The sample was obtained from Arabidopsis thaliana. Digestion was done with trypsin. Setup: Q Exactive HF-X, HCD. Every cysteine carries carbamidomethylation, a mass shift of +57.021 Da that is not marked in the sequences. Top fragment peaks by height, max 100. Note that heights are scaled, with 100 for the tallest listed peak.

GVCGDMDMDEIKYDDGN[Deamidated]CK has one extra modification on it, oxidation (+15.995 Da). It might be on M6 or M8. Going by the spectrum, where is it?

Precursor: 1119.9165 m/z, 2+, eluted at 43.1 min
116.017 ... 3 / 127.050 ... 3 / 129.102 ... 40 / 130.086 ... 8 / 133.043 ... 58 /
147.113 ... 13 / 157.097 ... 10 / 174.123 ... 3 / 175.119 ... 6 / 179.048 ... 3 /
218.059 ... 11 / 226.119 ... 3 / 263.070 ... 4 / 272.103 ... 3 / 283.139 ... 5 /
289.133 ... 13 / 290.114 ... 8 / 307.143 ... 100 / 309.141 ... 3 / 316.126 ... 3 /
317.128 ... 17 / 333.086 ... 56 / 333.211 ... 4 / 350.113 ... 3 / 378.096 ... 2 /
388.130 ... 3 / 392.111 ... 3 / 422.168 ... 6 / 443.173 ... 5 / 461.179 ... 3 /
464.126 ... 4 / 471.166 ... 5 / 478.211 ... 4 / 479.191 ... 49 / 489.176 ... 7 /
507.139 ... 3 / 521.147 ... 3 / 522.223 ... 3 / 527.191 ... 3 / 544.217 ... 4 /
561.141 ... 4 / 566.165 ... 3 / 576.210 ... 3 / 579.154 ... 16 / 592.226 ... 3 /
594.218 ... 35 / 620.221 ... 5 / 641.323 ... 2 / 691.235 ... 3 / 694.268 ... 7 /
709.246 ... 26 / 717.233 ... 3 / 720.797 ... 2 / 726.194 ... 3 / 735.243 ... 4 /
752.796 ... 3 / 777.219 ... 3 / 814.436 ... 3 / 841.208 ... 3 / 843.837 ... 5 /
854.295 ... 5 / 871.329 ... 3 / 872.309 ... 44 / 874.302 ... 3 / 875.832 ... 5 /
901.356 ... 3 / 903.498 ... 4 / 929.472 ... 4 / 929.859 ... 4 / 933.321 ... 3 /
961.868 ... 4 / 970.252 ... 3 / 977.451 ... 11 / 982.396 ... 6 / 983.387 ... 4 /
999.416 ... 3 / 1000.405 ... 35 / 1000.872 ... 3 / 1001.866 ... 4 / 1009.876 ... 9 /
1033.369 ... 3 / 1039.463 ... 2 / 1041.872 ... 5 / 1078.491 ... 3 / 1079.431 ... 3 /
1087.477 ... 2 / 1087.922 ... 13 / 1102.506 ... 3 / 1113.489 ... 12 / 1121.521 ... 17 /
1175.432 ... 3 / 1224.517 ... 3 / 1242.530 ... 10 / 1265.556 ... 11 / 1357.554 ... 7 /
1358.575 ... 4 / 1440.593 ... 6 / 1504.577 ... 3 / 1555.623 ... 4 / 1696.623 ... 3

There is a fit between b6 at 620.221, b7 at 735.243 and y12 2+ at 752.796 and M8, and none between b6 at 620.221, b7 at 735.243 and y12 2+ at 752.796 and M6. GVCGDMDM[Oxidation]DEIKYDDGN[Deamidated]CK, modified at M8.

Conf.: 99%
Peak annotations: 129.10 [a2] | 130.09 [y1-NH3] | 133.04 [imm. C(cam)] | 147.11 [y1] | 157.10 [b2] | 218.06 [internal-CG] | 263.07 [internal-DM[Oxidation]] | 289.13 [a3] | 290.11 [y2-NH3] | 307.14 [y2] | 317.13 [b3] | 333.09 [internal-CGD] | 378.10 [internal-DM[Oxidation]D] | 392.11 [internal-M[Oxidation]DE] | 422.17 [y3] | 461.18 [y4-H2O] | 464.13 [internal-CGDM] | 471.17 [b5-H2O] | 479.19 [y4] | 489.18 [b5] | 507.14 [internal-DM[Oxidation]DE] | 522.22 [internal-KYDD] | 576.21 [y5-H2O] | 594.22 [y5] | 620.22 [b6] | 691.24 [y6-H2O] | 709.25 [y6] | 717.23 [b7-H2O] | 720.80 [y12-CH4SO 2+] | 735.24 [b7] | 752.80 [y12 2+] | 843.84 [y14-CH4SO 2+] | 854.30 [y7-H2O] | 872.31 [y7] | 875.83 [y14 2+] | 982.40 [y8-H2O] | 1000.41 [y8] | 1009.88 [y17-CH4SO 2+] | 1041.87 [y17 2+] | 1087.92 [prec-CH4SO 2+] | 1113.49 [y9] | 1175.43 [b11-CH4SO] | 1224.52 [y10-H2O] | 1242.53 [y10] | 1357.55 [y11] | 1440.59 [y12-CH4SO] | 1555.62 [y13-CH4SO]